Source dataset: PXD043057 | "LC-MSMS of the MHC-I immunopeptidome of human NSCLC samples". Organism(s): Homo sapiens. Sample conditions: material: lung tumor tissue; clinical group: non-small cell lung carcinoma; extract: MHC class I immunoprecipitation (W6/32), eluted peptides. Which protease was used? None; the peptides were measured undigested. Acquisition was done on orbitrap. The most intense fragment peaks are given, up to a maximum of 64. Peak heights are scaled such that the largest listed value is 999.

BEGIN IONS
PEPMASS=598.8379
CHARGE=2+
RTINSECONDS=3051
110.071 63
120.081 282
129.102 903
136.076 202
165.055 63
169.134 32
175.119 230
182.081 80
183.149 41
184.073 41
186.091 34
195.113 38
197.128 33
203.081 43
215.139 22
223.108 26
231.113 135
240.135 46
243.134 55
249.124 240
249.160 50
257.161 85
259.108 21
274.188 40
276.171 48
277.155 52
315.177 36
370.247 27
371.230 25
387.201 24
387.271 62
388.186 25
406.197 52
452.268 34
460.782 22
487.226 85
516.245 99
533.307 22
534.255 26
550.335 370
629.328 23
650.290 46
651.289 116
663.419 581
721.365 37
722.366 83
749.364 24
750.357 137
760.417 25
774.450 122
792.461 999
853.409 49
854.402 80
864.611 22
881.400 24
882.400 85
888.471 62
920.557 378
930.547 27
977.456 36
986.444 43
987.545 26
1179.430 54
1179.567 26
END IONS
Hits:
1) EFKELYIVR, 99%
Modified residues: none | Formula: C57H89N13O15 | Theoretical neutral mass: 1195.6601 Da | Mass error: +1.0 ppm | Bonds covered: 7 of 8 | Source protein: Interferon-induced helicase C domain-containing protein 1 (IFIH1, Q9BYX4) | Protein positions: 934-942 | Observed mass: 1195.661 Da
Peak assignments: Imm-F 120.081; Imm-Y 136.076; y1 175.119; internal-EL-CO 215.139; internal-EL 243.134; a2 249.124; internal-LY-CO 249.160; y2-NH3 257.161; b2-H2O 259.108; y2 274.188; internal-FK 276.171; internal-LY 277.155; y3-NH3 370.247; internal-KEL 371.230; b3-H2O 387.201; y3 387.271; b3-NH3 388.186; internal-ELY 406.197; y7-NH3 2+ 452.268; y7 2+ 460.782; b4-H2O 516.245; y4-NH3 533.307; b4 534.255; y4 550.335; b5-H2O 629.328; y5 663.419; y6-H2O 774.450; y6 792.461; y7 920.557